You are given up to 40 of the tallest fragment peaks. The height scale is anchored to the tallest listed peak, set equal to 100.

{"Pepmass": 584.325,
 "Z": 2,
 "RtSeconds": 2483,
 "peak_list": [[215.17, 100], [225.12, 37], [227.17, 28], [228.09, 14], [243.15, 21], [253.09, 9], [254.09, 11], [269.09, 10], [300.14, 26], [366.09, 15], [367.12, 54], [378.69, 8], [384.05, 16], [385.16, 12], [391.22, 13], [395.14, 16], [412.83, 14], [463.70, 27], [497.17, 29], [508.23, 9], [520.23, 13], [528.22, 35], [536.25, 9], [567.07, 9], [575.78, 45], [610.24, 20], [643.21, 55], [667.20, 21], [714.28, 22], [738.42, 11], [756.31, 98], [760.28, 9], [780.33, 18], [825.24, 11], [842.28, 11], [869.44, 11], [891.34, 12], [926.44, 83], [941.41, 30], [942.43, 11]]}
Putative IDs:
  LIVQAFEYGK - 0.99
Chemical formula: C56H86N12O15
Backbone bonds with an ion: 6 of 9
Protein match: Endonuclease YhcR (yhcR, P54602)
Organism: Bacillus subtilis
Matched peaks:
y_5: 643.21
y_3: 367.12
y_9^2: 528.22
y_8: 941.41
b_2: 227.17
y_6: 714.28
y_7: 842.28
y_8 isotope: 942.43
b_5-NH3: 508.23

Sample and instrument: The sample was prepared from Bacillus subtilis subsp. subtilis NCIB 3610 = ATCC 6051 = DSM 10. Sample details: strain: NCIB 3610; material: pellicle biofilm cells; time: 28 h. Enzymatic digestion was performed using trypsin. Peptide fragmentation: HCD. Expect fragment mass errors of up to 0.5 m/z.